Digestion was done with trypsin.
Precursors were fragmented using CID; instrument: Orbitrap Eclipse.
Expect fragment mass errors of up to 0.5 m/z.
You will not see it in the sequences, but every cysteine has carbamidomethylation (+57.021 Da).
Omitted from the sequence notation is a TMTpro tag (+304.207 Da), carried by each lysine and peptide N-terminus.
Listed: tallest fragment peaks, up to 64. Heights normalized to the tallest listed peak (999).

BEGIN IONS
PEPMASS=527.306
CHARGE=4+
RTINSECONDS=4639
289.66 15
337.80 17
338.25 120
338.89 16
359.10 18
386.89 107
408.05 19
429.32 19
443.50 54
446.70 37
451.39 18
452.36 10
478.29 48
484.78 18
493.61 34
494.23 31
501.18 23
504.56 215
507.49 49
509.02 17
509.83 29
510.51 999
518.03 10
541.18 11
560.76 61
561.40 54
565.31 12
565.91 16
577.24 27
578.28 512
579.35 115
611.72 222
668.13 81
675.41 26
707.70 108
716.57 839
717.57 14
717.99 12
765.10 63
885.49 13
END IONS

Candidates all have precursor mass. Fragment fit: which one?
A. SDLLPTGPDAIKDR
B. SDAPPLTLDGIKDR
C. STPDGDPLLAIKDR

B, which is SDAPPLTLDGIKDR. Totals of matched b and y ions: 2 for A, 15 for B and 3 for C.

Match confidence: almost certain
Assigned peaks: 338.25 [b4^2], 386.89 [b5^2], 478.29 [y10^3], 504.56 [y6^2 or y11-18^3], 507.49 [b2], 510.51 [y11^3], 560.76 [y7^2], 578.28 [b3], 579.35 [b3 isotope], 611.72 [y8^2], 668.13 [y9^2], 675.41 [b4], 707.70 [y10-18^2], 716.57 [y10^2], 765.10 [y11^2]